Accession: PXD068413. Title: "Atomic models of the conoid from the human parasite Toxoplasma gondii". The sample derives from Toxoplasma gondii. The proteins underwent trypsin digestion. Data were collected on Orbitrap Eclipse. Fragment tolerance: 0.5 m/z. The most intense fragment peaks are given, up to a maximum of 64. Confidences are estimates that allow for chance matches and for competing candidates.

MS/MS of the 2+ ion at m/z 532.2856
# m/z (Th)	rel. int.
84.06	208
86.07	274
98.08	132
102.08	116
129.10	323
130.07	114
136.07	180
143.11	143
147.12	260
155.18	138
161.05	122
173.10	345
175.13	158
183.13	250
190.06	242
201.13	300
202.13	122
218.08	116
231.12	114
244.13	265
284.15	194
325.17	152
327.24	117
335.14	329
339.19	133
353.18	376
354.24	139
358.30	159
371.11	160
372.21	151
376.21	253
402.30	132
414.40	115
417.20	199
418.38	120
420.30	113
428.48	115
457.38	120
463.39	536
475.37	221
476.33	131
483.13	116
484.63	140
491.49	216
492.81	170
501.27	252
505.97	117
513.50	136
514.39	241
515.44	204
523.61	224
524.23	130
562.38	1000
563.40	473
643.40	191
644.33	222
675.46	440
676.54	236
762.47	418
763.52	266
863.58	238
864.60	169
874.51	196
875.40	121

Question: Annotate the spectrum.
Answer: 147.12: y(1) | 218.08: y(2) | 376.21: y(4) | 475.37: y(5) | 562.38: y(6) | 675.46: y(7) | 762.47: y(8) | 863.58: y(9) | 201.13: b(2) | 129.10: y(1)-H2O | 358.30: y(4)-H2O | 183.13: b(2)-H2O | 284.15: b(3)-H2O | 371.11: b(4)-H2O | 102.08: a(1) | 173.10: a(2) | 523.61: precursor-H2O^2 | 86.07: L/I immonium | 563.40: y(6) M+1 | 676.54: y(7) M+1 | 763.52: y(8) M+1 | 864.60: y(9) M+1

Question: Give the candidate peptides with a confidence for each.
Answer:
* EATSLSVSAAK (prob. 0.99)

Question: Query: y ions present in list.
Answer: y1, y2, y4, y5, y6, y7, y8 and y9.

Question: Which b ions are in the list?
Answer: b2.